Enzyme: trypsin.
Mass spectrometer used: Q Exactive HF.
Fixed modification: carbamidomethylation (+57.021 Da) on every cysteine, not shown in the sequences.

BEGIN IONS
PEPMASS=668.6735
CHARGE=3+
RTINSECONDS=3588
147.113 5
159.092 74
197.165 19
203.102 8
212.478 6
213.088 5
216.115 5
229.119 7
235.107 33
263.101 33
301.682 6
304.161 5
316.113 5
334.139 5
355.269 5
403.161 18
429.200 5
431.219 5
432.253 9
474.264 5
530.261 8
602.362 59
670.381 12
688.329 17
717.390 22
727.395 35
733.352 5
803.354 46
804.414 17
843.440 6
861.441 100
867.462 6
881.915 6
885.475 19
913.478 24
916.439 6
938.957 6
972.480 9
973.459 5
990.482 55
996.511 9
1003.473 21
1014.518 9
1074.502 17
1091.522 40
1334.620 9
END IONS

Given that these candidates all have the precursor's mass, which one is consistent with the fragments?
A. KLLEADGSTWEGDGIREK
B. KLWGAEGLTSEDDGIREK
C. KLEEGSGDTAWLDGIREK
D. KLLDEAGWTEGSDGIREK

D
Matched b and y ions stand at 10 for A, 6 for B, 6 for C and 17 for D.

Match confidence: very strong
Matched peaks: 147.113 (y1), 159.092 (imm W), 229.119 (int(LD)), 301.682 (y5^2), 316.113 (int(DEA)), 355.269 (b3), 431.219 (y8^2), 432.253 (y3), 602.362 (y5), 670.381 (b6), 717.390 (y6), 727.395 (b7), 804.414 (y7), 843.440 (y8-18), 861.441 (y8), 881.915 (y16^2), 885.475 (a8), 913.478 (b8), 972.480 (y9-18), 973.459 (y9-17), 990.482 (y9), 996.511 (b9-18), 1014.518 (b9), 1074.502 (y10-17), 1091.522 (y10), 1334.620 (y12)